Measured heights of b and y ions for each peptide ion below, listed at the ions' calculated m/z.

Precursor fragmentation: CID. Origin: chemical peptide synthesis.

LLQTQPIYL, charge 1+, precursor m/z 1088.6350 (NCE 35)
[975.55,20] [y8], [957.54,999] [b8]
[862.47,80] [y7], [794.48,420] [b7]
[734.41,90] [y6], [681.39,60] [b6]
[633.36,80] [y5], [584.34,579] [b5]
[505.30,629] [y4], [456.28,110] [b4]
[408.25,10] [y3], [355.23,60] [b3]

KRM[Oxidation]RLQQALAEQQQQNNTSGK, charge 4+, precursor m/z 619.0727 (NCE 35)
[1004.48,77] [y9], [927.49,13] [b15^2]
[876.42,346] [y8], [863.46,205] [b14^2]
[799.43,512] [b13^2], [782.40,51] [y20^3]
[776.39,192] [b20^3], [758.87,38] [y14^2]
[757.39,525] [b19^3], [748.36,538] [y7]
[735.40,845] [b12^2], [730.36,102] [y19^3]
[728.37,397] [b18^3], [723.35,51] [y13^2]
[694.69,384] [b17^3], [681.35,26] [y18^3]
[671.37,666] [b11^2], [656.68,371] [b16^3]
[606.85,423] [b10^2], [588.34,51] [b4]
[575.98,577] [b14^3], [571.33,154] [b9^2]
[566.77,77] [y10^2], [533.29,999] [b13^3]
[514.79,38] [b8^2], [506.26,166] [y5]
[502.74,179] [y9^2], [490.61,538] [b12^3]
[479.27,26] [b7^2], [447.92,128] [b11^3]
[438.71,154] [y8^2], [404.90,51] [b10^3]
[392.21,128] [y4], [381.23,13] [b9^3]
[374.68,38] [y7^2], [351.22,13] [b5^2]
[291.17,154] [y3], [204.13,64] [y2]

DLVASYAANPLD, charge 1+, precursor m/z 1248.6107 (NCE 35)
[1133.58,30] [y11], [1115.57,360] [b11]
[1020.50,40] [y10], [1002.49,130] [b10]
[921.43,160] [y9], [905.44,999] [b9]
[850.39,130] [y8], [791.39,390] [b8]
[763.36,90] [y7], [720.36,260] [b7]
[649.32,90] [b6], [600.30,50] [y6]
[486.26,20] [b5], [458.22,40] [y4]
[399.22,20] [b4]

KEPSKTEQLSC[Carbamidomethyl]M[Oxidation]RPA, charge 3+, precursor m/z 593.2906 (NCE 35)
[978.45,10] [y8], [850.39,30] [y7]
[825.38,250] [y14^2], [796.38,20] [b13^2]
[760.86,999] [y13^2], [737.31,90] [y6]
[712.34,20] [y12^2], [668.82,20] [y11^2]
[650.27,40] [y5], [570.32,10] [b5]
[521.28,20] [b9^2], [490.24,20] [y4]
[258.14,20] [b2], [221.62,20] [b4^2]

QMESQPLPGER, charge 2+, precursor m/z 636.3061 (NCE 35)
[1097.49,34] [b10], [1012.51,103] [y9]
[883.46,138] [y8], [814.38,207] [b7]
[796.43,138] [y7], [668.37,999] [y6]
[604.24,241] [b5], [572.28,34] [y10^2]
[571.32,138] [y5], [506.76,17] [y9^2]
[476.18,34] [b4], [458.24,810] [y4]
[389.15,52] [b3], [361.18,17] [y3]
[260.11,34] [b2]

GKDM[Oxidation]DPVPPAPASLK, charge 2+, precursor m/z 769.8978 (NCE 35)
[1392.68,50] [b14], [1353.67,40] [y13]
[1279.60,10] [b13], [1238.64,40] [y12]
[1192.57,20] [b12], [1091.61,50] [y11]
[1024.48,140] [b10], [976.58,779] [y10]
[879.53,20] [y9], [856.39,20] [b8]
[780.46,999] [y8], [759.33,470] [b7]
[741.39,60] [y14^2], [696.85,70] [b14^2]
[683.41,70] [y7], [677.34,40] [y13^2]
[660.27,20] [b6], [640.30,20] [b13^2]
[586.36,30] [y6], [563.21,450] [b5]
[546.31,20] [y11^2], [515.32,170] [y5]
[448.19,20] [b4], [347.23,20] [y3]
[301.15,20] [b3]

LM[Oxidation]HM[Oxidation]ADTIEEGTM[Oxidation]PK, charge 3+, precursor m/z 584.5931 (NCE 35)
[1074.46,52] [b9], [1021.49,26] [y9]
[945.42,260] [b8], [920.44,52] [y8]
[832.33,156] [b7], [807.36,843] [y7]
[754.81,350] [b13^2], [746.33,272] [y13^2]
[731.29,143] [b6], [681.29,143] [b12^2]
[678.31,584] [y6], [677.80,65] [y12^2]
[630.77,208] [b11^2], [616.26,13] [b5]
[604.28,39] [y11^2], [602.25,623] [b10^2]
[568.76,376] [y10^2], [549.27,947] [y5]
[545.22,104] [b4], [537.73,726] [b9^2]
[511.25,91] [y9^2], [492.25,260] [y4]
[473.21,999] [b8^2], [460.72,182] [y8^2]
[416.67,195] [b7^2], [404.18,156] [y7^2]
[398.19,13] [b3], [391.20,156] [y3]
[366.15,78] [b6^2], [339.66,52] [y6^2]
[308.63,26] [b5^2], [275.14,26] [y5^2]
[273.11,26] [b4^2], [244.17,260] [y2]
[199.60,13] [b3^2]

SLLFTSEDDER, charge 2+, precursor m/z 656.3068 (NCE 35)
[1137.49,30] [b10], [1111.49,310] [y9]
[1008.45,50] [b9], [998.41,919] [y8]
[893.43,40] [b8], [851.34,999] [y7]
[778.40,60] [b7], [750.29,709] [y6]
[663.26,140] [y5], [649.36,40] [b6]
[612.79,60] [y10^2], [562.32,230] [b5]
[556.25,629] [y9^2], [534.22,240] [y4]
[499.71,80] [y8^2], [461.28,230] [b4]
[419.19,70] [y3], [314.21,310] [b3]
[304.16,80] [y2], [201.12,110] [b2]